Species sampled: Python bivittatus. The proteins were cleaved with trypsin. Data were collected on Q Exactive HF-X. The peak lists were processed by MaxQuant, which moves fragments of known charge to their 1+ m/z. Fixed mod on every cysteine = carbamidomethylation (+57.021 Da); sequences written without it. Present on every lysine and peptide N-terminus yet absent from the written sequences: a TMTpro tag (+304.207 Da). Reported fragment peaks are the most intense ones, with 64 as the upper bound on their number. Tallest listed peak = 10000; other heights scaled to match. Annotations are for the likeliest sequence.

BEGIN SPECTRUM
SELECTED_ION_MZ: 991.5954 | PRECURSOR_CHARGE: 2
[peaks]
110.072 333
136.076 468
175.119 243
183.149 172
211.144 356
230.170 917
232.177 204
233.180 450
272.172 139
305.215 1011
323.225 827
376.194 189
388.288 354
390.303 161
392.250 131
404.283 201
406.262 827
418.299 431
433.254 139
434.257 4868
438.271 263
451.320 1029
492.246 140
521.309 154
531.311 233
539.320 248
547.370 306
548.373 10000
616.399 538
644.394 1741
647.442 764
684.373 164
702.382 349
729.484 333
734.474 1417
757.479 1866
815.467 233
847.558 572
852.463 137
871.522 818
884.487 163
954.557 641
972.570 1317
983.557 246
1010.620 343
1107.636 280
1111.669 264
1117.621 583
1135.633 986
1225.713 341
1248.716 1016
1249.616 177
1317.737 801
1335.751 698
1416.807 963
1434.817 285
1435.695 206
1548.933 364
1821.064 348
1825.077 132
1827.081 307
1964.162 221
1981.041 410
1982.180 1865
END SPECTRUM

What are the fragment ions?
  451.320 y1+ +K
  548.373 y2+ +P
  647.442 y3+ +V
  734.474 y4+ +S
  847.558 y5+ +I
  1010.620 y6+ +Y
  1111.669 y7+ +T
  1225.713 y8+ +N
  1548.933 y11+ +PLI
  434.257 b1+ +E
  531.311 b2+ +P
  644.394 b3+ +L
  757.479 b4+ +I
  871.522 b5+ +N
  972.570 b6+ +T
  1135.633 b7+ +Y
  1248.716 b8+ +I
  1335.751 b9+ +S
  1434.817 b10+ +V
  954.557 b6-H2O+
  1117.621 b7-H2O+
  1317.737 b9-H2O+
  1416.807 b10-H2O+
  406.262 a1+
  616.399 a3+
  729.484 a4+
  1107.636 a7+
  1982.180 p+
  183.149 int(PL-CO)
  211.144 int(PL)
  438.271 int(PLIN)
  492.246 int(INTY)
  539.320 int(PLINT)
  702.382 int(PLINTY)
  136.076 Imm-Y
  305.215 whole tag

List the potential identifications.
1. EPLINTYISVPK (0.99)

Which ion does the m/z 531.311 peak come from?
At m/z 531.311: b2+, corresponding to the first 2 residues (EP), charge 1+.

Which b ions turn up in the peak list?
b1, b2, b3, b4, b5, b6, b7, b8, b9 and b10.

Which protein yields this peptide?
Trafficking protein particle complex subunit 5 (TRAPPC5, A0A9F2RCV5), residues 121 to 132.